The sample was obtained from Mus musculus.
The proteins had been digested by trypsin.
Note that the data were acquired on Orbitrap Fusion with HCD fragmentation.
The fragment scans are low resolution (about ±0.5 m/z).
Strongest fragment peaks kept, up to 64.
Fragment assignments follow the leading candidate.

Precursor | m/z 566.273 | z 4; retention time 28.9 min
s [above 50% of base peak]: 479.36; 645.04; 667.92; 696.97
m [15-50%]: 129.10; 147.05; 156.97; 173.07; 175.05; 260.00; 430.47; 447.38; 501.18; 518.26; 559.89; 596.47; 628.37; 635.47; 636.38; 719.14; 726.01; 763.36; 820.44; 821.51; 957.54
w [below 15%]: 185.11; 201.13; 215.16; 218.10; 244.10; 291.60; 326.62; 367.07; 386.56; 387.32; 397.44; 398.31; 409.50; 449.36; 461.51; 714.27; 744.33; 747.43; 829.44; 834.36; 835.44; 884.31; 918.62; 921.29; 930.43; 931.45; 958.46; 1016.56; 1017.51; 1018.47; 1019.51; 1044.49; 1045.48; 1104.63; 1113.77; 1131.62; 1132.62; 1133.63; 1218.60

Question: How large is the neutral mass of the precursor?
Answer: Taking the proton mass 1.00728 off the m/z and then multiplying by 4 gives 2261.063 Da.

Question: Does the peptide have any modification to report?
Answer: No, none.

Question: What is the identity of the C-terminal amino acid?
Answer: Arginine, R.

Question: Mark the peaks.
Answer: 518.26: y4 | 763.36: y7 | 820.44: y8 | 957.54: y9 | 479.36: y9++ | 714.27: y14++ | 635.47: y18+++ | 667.92: y19+++ | 726.01: y21+++ | 447.38: b9++ | 596.47: b12++ | 829.44: b17++ | 244.10: b3-H2O | 147.05: a2 | 156.97: b2-H2O or y1-H2O | 175.05: y1 or b2 | 696.97: y20+++ or b21+++ | 821.51: y8 isotope | 958.46: y9 isotope

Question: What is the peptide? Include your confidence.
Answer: SSSPSRFSGDSPIHGSASTLER - 99%

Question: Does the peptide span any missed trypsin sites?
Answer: The chain stayed uncut after R6, which makes 1.

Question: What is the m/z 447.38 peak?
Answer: What appears at m/z 447.38 is b9++, namely the first 9 residues (SSSPSRFSG), charge 2+.

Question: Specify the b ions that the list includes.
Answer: b9, b12 and b17.